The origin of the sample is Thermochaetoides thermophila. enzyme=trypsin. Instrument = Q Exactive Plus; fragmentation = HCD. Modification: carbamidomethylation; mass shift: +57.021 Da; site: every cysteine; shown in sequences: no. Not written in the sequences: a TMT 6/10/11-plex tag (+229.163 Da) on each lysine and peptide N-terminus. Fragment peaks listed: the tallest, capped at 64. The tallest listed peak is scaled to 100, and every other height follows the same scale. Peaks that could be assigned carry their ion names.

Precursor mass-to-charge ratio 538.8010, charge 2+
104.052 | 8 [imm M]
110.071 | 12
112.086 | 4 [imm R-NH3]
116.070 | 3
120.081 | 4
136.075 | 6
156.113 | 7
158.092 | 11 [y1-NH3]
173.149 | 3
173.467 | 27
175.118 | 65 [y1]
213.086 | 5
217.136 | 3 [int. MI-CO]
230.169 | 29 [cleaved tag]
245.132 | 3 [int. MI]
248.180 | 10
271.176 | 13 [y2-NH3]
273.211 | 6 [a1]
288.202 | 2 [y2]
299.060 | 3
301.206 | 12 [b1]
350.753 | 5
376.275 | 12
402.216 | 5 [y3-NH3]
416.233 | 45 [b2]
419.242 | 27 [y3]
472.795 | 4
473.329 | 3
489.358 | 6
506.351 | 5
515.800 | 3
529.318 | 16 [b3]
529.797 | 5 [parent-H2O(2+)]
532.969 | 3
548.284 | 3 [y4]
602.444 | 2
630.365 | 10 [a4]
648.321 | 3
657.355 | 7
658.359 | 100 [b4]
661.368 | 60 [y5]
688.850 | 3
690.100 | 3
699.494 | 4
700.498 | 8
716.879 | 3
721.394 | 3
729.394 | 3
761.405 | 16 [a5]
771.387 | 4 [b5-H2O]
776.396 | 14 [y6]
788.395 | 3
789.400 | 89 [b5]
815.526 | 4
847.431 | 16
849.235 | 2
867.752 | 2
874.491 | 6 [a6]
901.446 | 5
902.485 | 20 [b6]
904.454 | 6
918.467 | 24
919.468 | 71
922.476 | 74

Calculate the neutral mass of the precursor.
With 1.00728 as the proton mass, (m/z − 1.00728) × 2 = 1075.587 Da.

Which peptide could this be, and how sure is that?
ADLEMIR (0.99)

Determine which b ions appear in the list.
b1, b2, b3, b4, b5 and b6.

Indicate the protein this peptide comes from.
UBX domain-containing protein (CTHT_0069140, G0SH90, Chaetomium thermophilum), residues 202 to 208.